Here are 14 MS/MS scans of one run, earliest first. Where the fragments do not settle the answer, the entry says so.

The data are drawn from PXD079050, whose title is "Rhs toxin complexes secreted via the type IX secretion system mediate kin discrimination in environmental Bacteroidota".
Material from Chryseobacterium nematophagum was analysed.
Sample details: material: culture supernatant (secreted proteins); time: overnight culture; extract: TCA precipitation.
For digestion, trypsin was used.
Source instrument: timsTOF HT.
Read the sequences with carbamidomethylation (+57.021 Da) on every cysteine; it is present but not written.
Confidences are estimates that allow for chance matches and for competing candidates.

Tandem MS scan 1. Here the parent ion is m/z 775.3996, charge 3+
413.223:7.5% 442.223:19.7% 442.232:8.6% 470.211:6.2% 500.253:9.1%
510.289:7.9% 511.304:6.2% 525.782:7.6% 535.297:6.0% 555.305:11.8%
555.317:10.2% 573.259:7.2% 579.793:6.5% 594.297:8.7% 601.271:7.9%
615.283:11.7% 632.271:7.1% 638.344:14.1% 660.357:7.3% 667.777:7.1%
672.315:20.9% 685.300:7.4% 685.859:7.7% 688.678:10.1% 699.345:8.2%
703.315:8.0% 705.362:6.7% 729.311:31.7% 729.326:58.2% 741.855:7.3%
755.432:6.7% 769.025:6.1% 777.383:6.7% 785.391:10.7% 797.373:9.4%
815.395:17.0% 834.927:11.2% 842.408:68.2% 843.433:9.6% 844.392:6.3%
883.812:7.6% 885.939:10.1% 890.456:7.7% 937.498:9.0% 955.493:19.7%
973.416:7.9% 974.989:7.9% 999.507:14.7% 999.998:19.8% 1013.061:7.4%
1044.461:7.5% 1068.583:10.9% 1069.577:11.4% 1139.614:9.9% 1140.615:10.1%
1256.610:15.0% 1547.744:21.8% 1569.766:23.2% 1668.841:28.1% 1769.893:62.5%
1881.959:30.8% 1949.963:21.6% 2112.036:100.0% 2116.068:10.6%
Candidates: {"VLNDITVDEWAIIIGGDSHTR": 0.99}
Theoretical neutral mass: 2323.1808 Da | Precursor error: -1.7 ppm | Order not fixed by the main ion series: V1-L2, N3-D4, D8-E9, H19-R21
Ion assignments:
ion	m/z
y3	413.22
y4	500.25
y5	615.28
y6	672.32
y7	729.33
y8	842.41
y9	955.49
y10	1068.58
y11	1139.61
y14	1569.77
y14^2+	785.39
y15	1668.84
y15^2+	834.93
y16	1769.89
y19	2112.04
b4	442.23
b5	555.32
b7	755.43
b9	999.51
b11	1256.61
y9-H2O	937.50
y10-H2O^2+	525.78
b6-H2O	638.34
y10 isotope	1069.58
y11 isotope	1140.62

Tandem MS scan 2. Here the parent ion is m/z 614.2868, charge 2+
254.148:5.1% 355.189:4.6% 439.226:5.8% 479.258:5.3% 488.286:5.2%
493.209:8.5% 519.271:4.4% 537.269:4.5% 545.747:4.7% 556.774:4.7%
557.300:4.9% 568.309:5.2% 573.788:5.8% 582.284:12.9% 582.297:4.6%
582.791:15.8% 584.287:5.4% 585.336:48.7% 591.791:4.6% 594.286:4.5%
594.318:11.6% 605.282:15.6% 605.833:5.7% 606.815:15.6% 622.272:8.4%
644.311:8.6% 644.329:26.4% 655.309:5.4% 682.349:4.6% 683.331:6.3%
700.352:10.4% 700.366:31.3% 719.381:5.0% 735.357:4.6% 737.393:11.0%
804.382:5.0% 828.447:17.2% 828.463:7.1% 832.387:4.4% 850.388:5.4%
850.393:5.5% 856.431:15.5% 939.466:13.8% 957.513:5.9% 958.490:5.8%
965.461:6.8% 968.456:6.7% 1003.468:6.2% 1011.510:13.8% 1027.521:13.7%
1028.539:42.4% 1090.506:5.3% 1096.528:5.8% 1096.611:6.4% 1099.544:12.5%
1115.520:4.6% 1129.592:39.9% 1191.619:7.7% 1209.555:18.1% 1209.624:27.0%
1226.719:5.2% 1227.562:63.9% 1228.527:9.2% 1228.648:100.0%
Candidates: {"HSM[Oxidation]HIIDCAK": 0.90}
Theoretical neutral mass: 1226.5536 Da | Precursor error: +4.4 ppm | Order not fixed by the main ion series: C8-K10
Ion assignments:
ion	m/z
y4	493.21
y6	719.38
y7	856.43
y8	1003.47
y9	1090.51
y9^2+	545.75
b5	622.27
b6	735.36
b7	850.39
y8-CH4SO	939.47
b7-H2O	832.39
precursor-CH4SO^2+	582.28
precursor-H2O^2+	605.28
precursor	1227.56
precursor-CH4SO^2+ isotope	582.79

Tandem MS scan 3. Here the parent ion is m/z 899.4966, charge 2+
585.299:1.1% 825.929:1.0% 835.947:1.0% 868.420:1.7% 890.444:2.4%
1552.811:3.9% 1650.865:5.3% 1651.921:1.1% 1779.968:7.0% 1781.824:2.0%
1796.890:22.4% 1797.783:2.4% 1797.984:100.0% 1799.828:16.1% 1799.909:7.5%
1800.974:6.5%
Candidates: {"KKQTGTISQQLHSDVK": 0.60, "something unlisted": 0.40}
Ion assignments:
ion	m/z
y5	585.30
b14	1552.81
precursor	1797.98

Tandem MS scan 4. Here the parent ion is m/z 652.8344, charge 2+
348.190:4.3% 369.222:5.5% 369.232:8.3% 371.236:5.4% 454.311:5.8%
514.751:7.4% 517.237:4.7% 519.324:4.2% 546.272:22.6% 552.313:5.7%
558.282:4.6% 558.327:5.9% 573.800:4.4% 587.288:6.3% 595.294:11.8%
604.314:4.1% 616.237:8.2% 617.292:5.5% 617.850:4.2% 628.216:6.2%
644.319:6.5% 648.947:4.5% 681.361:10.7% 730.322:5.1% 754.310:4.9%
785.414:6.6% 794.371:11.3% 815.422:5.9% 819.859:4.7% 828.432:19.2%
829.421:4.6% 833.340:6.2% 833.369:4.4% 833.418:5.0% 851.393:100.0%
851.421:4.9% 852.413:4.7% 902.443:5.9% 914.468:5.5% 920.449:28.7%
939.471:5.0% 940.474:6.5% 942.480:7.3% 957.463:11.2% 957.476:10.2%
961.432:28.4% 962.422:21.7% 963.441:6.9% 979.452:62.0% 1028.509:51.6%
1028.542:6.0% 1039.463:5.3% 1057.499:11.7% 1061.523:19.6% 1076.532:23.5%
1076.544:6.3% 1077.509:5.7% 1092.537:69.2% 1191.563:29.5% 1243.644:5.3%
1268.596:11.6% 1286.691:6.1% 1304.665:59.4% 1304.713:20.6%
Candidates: {"LYAEFENYKK": 0.99}
Theoretical neutral mass: 1303.6449 Da | Precursor error: +7.2 ppm | Order not fixed by the main ion series: N7-K10
Ion assignments:
ion	m/z
y4	552.31
y5	681.36
y6	828.43
y7	957.46
y8	1028.51
y8^2+	514.75
y9	1191.56
b3	348.19
y7-H2O	939.47
y9-H2O^2+	587.29
precursor-NH3^2+	644.32
Further peaks fit a co-eluting peptide: VQGVSYDSVPPR (2+, m/z 652.33): y3 369.22, y7 833.42, y8 920.45, y10 1076.53

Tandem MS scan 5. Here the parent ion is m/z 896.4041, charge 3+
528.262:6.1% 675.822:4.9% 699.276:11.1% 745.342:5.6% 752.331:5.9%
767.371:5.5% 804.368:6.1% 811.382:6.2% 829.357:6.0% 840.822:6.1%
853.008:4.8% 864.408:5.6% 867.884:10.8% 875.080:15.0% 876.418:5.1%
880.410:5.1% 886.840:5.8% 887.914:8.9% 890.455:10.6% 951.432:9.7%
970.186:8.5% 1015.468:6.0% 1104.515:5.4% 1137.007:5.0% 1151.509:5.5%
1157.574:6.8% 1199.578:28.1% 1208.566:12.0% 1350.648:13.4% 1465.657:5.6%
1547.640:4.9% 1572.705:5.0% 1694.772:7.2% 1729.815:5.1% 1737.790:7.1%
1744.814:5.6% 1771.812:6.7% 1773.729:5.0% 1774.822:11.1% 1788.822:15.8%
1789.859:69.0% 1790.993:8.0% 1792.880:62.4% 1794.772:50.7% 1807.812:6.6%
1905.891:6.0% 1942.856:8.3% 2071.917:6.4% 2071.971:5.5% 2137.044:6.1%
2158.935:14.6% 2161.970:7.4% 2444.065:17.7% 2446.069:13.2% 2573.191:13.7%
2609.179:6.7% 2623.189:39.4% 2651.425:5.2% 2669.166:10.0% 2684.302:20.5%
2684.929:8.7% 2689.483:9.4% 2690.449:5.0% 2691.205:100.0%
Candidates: {"DKGDLSENAEYDAAKEAQGM[Oxidation]LEMR": 0.55, "DKGDLSENAEYDAAKEAQGMLEM[Oxidation]R": 0.35}
The site of the modification is ambiguous.
Ion assignments (top candidate):
ion	m/z
y6	752.33
y7	880.41
y8	951.43
y10	1208.57
y12	1350.65
y12^2+	675.82
y13	1465.66
y17	1942.86
y18	2071.92
y19	2158.94
y22	2444.07
b7	745.34
b15^2+	804.37
b17	1807.81

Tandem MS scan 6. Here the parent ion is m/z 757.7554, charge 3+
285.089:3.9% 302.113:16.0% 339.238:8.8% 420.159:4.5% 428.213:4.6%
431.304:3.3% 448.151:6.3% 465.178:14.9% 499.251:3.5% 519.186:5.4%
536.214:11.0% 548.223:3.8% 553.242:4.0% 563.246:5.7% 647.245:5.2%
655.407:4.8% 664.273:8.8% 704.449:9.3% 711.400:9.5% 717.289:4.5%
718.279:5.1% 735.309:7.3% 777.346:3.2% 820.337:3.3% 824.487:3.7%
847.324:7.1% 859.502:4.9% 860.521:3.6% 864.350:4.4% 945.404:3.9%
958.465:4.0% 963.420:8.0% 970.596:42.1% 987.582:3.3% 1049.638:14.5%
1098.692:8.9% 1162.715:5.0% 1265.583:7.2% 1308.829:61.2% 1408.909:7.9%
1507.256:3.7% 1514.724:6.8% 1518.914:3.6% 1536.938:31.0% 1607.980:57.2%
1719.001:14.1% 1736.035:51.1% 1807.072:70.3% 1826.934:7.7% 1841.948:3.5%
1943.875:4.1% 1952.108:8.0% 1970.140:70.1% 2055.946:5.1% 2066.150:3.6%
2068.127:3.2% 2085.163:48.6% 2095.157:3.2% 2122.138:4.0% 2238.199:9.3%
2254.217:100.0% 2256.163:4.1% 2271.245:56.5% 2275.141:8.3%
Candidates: {"WDYAQAEVPLKPSKLDAVIK": 0.99}
Theoretical neutral mass: 2270.2311 Da | Precursor error: +5.9 ppm | Order not fixed by the main ion series: P9-L10, P12-D16, A17-K20
Ion assignments:
ion	m/z
y9	970.60
y10	1098.69
y12	1308.83
y13^2+	704.45
y14	1536.94
y15	1607.98
y16	1736.04
y17	1807.07
y18	1970.14
y19	2085.16
b2	302.11
b3	465.18
b4	536.21
b5	664.27
b6	735.31
b7	864.35
b8	963.42
b16	1841.95
y14-H2O	1518.91
y16-NH3	1719.00
y18-H2O	1952.11
y19-NH3	2068.13
b5-NH3	647.25
b6-NH3	718.28
b7-NH3	847.32
b8-H2O	945.40
precursor	2271.25
int PLK	339.24
int QAEV	428.21

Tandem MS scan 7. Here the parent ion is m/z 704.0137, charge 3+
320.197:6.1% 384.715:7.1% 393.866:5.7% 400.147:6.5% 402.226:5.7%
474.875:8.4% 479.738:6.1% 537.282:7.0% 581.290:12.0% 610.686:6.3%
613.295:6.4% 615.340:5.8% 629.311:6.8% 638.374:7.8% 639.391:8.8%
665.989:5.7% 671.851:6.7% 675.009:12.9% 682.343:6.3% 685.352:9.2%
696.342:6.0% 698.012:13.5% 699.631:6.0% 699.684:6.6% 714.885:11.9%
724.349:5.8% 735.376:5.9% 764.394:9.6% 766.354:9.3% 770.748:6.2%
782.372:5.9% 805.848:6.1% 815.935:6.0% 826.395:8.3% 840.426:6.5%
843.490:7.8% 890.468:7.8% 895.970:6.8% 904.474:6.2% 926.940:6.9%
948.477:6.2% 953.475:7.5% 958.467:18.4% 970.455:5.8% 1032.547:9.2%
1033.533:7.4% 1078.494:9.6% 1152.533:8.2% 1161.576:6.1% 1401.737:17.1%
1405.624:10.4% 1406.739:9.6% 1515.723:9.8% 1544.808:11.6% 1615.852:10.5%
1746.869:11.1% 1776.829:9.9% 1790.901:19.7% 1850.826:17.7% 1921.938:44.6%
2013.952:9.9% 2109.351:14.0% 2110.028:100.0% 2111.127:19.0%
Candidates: {"STMCLDKIEETYHIELK": 0.90}
Theoretical neutral mass: 2109.0122 Da | Precursor error: +3.3 ppm | Order not fixed by the main ion series: S1-T2, L5-I8, E10-Y12, H13-E15, L16-K17
Ion assignments:
ion	m/z
y5	639.39
y5^2+	320.20
y8	1032.55
y9	1161.58
y9^2+	581.29
y13^2+	815.94
y14	1790.90
y14^2+	895.97
y15	1921.94
b9	1078.49
b15	1850.83
y10-NH3^2+	629.31
precursor-H2O^3+	698.01
precursor	2110.03

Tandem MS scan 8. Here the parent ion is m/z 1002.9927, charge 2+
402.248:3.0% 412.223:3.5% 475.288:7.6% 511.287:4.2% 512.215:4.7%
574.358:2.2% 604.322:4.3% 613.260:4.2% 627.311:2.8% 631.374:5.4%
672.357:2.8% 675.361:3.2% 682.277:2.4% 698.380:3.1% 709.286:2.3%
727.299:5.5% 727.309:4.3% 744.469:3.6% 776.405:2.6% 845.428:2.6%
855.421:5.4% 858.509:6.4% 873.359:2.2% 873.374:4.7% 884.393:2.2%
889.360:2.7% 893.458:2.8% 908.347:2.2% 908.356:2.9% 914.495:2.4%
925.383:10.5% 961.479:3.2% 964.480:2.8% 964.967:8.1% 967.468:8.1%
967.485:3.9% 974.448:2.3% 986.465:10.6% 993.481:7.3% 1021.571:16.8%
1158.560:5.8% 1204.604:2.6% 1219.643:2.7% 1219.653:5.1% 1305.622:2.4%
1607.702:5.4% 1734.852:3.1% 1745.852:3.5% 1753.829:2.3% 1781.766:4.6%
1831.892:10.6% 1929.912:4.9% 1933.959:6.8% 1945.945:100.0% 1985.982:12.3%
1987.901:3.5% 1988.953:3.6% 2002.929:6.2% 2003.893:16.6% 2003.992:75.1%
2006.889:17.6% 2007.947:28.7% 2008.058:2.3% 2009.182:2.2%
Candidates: {"TNLTVSGQLEGETAAMGLGR": 0.90}
Theoretical neutral mass: 2003.9946 Da | Precursor error: -11.8 ppm | Order not fixed by the main ion series: T1-Q8, E10-E12, A15-M16, G17-R20
Ion assignments:
ion	m/z
y4	402.25
y6	604.32
y7	675.36
y8	776.41
y12	1204.60
b9	914.50
b4-H2O	412.22
b5-H2O	511.29

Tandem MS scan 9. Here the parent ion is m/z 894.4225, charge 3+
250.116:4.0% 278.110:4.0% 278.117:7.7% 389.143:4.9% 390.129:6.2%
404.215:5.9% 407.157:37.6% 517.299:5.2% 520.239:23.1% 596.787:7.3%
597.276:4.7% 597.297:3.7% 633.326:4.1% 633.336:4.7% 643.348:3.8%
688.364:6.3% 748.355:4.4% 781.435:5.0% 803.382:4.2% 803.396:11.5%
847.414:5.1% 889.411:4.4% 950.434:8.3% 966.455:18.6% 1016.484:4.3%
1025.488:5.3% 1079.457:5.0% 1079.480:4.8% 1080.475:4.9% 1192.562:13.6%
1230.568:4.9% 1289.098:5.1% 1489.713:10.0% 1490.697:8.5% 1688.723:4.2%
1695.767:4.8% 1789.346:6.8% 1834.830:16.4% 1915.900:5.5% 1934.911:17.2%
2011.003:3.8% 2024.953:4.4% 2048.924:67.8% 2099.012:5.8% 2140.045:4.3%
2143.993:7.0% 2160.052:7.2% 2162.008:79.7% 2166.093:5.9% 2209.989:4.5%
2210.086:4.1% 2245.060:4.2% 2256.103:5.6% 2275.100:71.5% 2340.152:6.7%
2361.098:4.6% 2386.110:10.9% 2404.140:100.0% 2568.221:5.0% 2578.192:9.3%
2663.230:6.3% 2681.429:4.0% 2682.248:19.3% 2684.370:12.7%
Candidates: {"NYELIDVREPMELEM[Oxidation]DGNIEGAK": 0.99}
Theoretical neutral mass: 2680.2360 Da | Precursor error: +3.6 ppm | Order not fixed by the main ion series: N1-Y2, R8-E12, G17-N18, E20-K23
Ion assignments:
ion	m/z
y4	404.22
y5	517.30
y7	688.36
y8	803.40
y9	950.43
y10	1079.46
y11	1192.56
y11^2+	596.79
y16	1834.83
y18	2048.92
y19	2162.01
y20	2275.10
y21	2404.14
b2	278.12
b3	407.16
b4	520.24
b5	633.33
b6	748.36
b7	847.41
b12	1489.71
y17-H2O	1915.90
y19-H2O	2143.99
y21-CH4SO	2340.15
y21-H2O	2386.11
b3-H2O	389.14
b3-NH3	390.13
a2	250.12

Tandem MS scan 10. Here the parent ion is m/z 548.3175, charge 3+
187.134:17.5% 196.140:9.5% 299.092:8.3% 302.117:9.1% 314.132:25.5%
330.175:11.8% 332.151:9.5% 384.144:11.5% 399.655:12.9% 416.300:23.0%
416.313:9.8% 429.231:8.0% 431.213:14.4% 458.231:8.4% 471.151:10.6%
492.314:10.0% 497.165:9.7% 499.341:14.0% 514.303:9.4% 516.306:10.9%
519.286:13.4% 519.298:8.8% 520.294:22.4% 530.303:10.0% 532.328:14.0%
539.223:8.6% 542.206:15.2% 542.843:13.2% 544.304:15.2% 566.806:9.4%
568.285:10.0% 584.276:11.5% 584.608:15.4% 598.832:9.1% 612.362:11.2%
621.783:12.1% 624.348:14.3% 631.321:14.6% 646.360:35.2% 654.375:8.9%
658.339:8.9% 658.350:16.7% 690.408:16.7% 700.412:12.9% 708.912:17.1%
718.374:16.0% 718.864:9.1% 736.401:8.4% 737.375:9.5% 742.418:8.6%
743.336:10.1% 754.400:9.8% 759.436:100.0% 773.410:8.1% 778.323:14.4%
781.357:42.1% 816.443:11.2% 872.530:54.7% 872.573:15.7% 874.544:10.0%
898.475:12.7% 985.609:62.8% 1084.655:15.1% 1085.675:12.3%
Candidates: {"NITTEVLLLDDIKR": 0.90}
Theoretical neutral mass: 1641.9301 Da | Precursor error: +0.3 ppm | Order not fixed by the main ion series: N1-E5, I12-R14
Ion assignments:
ion	m/z
y3	416.30
y5	646.36
y6	759.44
y7	872.53
y8	985.61
y9	1084.66
y9^2+	542.84
b6	658.34
y4-NH3	514.30
y6-NH3	742.42
b7-NH3	754.40
int TTEV	431.21

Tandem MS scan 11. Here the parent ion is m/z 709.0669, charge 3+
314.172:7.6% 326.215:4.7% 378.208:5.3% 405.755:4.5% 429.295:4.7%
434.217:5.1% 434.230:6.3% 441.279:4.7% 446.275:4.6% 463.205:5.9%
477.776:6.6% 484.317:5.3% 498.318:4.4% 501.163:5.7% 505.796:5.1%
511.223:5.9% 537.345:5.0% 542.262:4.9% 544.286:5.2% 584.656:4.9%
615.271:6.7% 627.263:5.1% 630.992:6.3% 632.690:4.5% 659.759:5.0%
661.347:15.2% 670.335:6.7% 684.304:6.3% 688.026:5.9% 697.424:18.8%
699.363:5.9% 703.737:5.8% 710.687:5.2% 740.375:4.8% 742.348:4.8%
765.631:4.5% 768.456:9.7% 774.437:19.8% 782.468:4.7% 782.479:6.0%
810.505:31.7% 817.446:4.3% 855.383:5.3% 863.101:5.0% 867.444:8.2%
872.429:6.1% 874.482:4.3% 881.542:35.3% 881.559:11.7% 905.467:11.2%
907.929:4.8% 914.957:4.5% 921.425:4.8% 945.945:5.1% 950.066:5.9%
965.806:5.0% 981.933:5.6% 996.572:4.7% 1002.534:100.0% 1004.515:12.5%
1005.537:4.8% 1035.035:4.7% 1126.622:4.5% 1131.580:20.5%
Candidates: {"VIKDGLAIAIEPMINLGTEK": 0.90}
Theoretical neutral mass: 2124.1864 Da | Precursor error: -3.6 ppm | Order not fixed by the main ion series: V1-A7, N15-L16, G17-K20
Ion assignments:
ion	m/z
y4	434.23
y6	661.35
y7	774.44
y8	905.47
y9	1002.53
y10	1131.58
b7	697.42
b8	810.51
b8^2+	405.76
b9	881.54
b9^2+	441.28
int AIE	314.17

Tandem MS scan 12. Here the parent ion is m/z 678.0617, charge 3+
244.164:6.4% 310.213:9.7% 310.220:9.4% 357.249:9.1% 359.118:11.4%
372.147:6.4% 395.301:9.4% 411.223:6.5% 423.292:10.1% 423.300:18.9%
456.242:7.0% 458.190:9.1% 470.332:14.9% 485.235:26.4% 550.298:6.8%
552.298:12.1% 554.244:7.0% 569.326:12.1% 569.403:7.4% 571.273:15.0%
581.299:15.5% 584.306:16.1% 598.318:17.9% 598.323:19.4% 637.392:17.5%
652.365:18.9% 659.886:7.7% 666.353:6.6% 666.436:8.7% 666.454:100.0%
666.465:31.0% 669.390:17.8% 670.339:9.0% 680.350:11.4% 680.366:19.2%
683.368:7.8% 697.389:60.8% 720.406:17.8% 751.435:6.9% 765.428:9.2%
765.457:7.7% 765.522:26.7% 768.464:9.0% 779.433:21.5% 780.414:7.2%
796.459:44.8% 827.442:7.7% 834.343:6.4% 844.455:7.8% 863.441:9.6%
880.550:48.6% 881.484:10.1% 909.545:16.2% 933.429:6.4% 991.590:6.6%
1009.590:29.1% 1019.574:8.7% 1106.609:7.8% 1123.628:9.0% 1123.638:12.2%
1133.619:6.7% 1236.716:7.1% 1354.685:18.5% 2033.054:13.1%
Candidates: {"LNQELVVLNEDVPVLIPK": 0.99}
Theoretical neutral mass: 2031.1616 Da | Precursor error: +0.8 ppm | Order not fixed by the main ion series: L1-E4, P17-K18
Ion assignments:
ion	m/z
y2	244.16
y3	357.25
y4	470.33
y5	569.40
y6	666.45
y7	765.52
y8	880.55
y9	1009.59
y10	1123.64
y11	1236.72
b4	485.24
b5	598.32
b6	697.39
b7	796.46
b8	909.55
y9-H2O	991.59
y10-NH3	1106.61
y12-NH3^2+	659.89
b5-NH3	581.30
b6-NH3	680.37
b7-NH3	779.43
a6	669.39
a7	768.46
int PVL	310.21
int NED	359.12
int DVPV	411.22
int VLNE	456.24
int NEDV	458.19

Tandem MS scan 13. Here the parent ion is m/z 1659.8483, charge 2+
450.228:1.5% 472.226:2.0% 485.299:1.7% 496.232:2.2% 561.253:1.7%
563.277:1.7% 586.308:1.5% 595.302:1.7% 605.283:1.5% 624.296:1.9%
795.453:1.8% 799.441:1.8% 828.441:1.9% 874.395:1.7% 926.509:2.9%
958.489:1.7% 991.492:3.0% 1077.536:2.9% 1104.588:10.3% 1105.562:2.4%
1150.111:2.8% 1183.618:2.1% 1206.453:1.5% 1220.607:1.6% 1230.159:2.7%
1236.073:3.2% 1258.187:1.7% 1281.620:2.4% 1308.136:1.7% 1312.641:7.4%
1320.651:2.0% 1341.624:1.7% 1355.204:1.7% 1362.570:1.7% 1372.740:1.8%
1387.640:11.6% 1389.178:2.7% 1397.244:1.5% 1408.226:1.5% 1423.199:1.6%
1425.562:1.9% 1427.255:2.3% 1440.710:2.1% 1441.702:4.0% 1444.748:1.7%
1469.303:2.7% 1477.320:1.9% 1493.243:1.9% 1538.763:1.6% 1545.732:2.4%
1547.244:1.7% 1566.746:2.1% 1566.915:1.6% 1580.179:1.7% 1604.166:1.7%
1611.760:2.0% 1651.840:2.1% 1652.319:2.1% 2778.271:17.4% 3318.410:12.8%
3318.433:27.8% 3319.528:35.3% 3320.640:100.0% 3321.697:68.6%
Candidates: {"IGFNAGVFANIPVASSFSVQPEVLYSQYGEK": 0.60, "something unlisted": 0.40}
Ion assignments:
ion	m/z
y4	496.23
y5	624.30
y7	874.40
y11	1312.64
y12	1440.71
b10	991.49
b11	1104.59
b12-H2O	1183.62

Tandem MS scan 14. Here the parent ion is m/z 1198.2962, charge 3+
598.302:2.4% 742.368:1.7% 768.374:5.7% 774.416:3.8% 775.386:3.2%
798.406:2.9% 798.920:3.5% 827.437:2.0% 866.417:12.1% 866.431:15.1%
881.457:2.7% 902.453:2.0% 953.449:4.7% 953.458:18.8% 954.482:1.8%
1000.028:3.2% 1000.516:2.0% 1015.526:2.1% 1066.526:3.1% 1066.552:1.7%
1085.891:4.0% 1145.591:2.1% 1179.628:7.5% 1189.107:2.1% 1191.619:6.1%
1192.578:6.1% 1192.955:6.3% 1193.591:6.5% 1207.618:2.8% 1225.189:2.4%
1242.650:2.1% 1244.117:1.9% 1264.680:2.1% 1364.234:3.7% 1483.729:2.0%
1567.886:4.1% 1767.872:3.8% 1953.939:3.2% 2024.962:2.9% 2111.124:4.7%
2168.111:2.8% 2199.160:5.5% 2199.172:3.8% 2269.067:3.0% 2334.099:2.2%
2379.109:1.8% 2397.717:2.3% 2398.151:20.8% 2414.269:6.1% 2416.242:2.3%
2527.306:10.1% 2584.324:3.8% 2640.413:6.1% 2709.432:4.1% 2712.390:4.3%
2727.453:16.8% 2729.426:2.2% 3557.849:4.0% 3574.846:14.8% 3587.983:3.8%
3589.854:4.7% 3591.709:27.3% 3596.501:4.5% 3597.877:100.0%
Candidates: {"LPEVAEEIKVVTFIAGEGDISTDLLSPGNQAHSR": 0.90}
Theoretical neutral mass: 3591.8421 Da | Precursor error: +6.9 ppm | Order not fixed by the main ion series: L1-E7, T12-I14, G16-E17, G18-D19, S21-D23, P27-N29, Q30-R34
Ion assignments:
ion	m/z
y5	598.30
y8	866.42
y9	953.46
y10	1066.53
y11	1179.63
y15^2+	798.41
y17	1767.87
y19	1953.94
y20	2024.96
y23^2+	1193.59
y25	2584.32
y26	2712.39
b7	768.37
b8	881.46
b20	2111.12
b23	2414.27
b23^2+	1207.62
b24	2527.31
b25	2640.41
b26	2727.45
b26^2+	1364.23
b26-H2O	2709.43